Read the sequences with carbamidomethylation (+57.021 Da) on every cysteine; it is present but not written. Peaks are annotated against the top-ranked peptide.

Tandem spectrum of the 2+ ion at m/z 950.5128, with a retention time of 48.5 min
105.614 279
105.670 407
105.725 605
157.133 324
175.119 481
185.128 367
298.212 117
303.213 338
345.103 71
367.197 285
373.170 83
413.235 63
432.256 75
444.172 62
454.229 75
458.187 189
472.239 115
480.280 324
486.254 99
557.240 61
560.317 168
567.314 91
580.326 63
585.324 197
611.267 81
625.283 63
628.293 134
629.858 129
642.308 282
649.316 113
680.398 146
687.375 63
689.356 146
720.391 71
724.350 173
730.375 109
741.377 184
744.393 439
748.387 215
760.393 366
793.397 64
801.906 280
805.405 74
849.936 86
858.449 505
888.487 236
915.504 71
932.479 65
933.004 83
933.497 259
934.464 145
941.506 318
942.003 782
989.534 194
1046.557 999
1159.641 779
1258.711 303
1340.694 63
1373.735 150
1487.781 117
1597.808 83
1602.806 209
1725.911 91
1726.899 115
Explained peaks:
1046.557  y(9)
942.003  precursor-NH3^2
1159.641  y(10)
858.449  y(15)^2
175.119  y(1)
744.393  y(13)^2
185.128  b(2)
760.393  y(6)
303.213  y(2)
157.133  a(2)
941.506  precursor-H2O^2
1258.711  y(11)
642.308  b(6)
801.906  y(14)^2
888.487  y(7)
1602.806  y(14)
989.534  y(8)
458.187  int(IDND)
741.377  b(7)
724.350  b(7)-NH3
560.317  y(4)
1373.735  y(12)
689.356  y(5)
629.858  y(11)^2
298.212  b(3)
1487.781  y(13)
1725.911  b(16)
849.936  y(15)-NH3^2
1597.808  b(15)
432.256  y(3)
345.103  int(DND)
793.397  y(14)-NH3^2
687.375  y(12)^2
580.326  y(10)^2
413.235  b(4)
625.283  b(6)-NH3
1340.694  b(13)
444.172  int(DNDV)
Rank 1: AIIDNDVLGTKAEQEKR
Reliability: confident, 99%
Mass error: +2.6 ppm | Share of listed intensity explained: 69% | Backbone bonds with an ion: 15 of 16 | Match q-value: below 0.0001 | Measured neutral mass: 1899.011 Da

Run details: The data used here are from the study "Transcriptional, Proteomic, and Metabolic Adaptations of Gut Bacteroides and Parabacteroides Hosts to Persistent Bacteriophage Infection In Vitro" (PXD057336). Digestion of the proteins employed trypsin. Instrument: Orbitrap Exploris 480 (fragmentation by HCD).